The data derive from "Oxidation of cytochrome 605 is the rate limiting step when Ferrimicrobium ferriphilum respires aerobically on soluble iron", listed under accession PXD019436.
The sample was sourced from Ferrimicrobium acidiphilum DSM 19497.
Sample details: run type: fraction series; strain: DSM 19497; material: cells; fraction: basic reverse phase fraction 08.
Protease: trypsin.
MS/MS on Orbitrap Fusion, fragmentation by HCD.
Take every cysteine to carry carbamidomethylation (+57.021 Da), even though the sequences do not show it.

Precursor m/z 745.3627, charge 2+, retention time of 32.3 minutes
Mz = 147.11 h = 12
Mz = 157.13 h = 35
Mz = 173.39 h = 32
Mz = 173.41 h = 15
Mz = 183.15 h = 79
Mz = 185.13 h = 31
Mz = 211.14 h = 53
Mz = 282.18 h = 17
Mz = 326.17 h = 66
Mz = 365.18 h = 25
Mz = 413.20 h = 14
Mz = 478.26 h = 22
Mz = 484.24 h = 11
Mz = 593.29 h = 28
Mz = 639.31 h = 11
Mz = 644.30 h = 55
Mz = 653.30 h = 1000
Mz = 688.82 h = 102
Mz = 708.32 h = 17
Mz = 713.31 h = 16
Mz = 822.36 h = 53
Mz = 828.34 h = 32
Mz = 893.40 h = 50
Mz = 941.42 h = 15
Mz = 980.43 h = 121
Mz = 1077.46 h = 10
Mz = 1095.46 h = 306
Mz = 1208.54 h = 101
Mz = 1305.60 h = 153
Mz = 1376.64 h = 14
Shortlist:
1. IAPLDSANDDIW(+31.99)K (probable, 90%)
Modifications: dioxidation on W12 | Calculated mass: 1488.7096 Da | Precursor mass error: +0.8 ppm | Share of listed intensity explained: 95% | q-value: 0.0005 | Protein match: T4-like virus tail tube protein gp19 (FEAC_09130, A0A0D8FVS7) | Measured neutral mass: 1488.711 Da
Interpreted peaks: 147.11: y1, 365.18: y2, 478.26: y3, 593.29: y4, 708.32: y5, 822.36: y6, 893.40: y7, 980.43: y8, 1095.46: y9, 1208.54: y10, 1305.60: y11, 653.30: y11(2+), 1376.64: y12, 688.82: y12(2+), 185.13: b2, 282.18: b3, 1077.46: y9-18, 644.30: y11-18(2+), 157.13: a2, 183.15: internal PL-28, 211.14: internal PL, 326.17: internal PLD, 413.20: internal PLDS, 484.24: internal PLDSA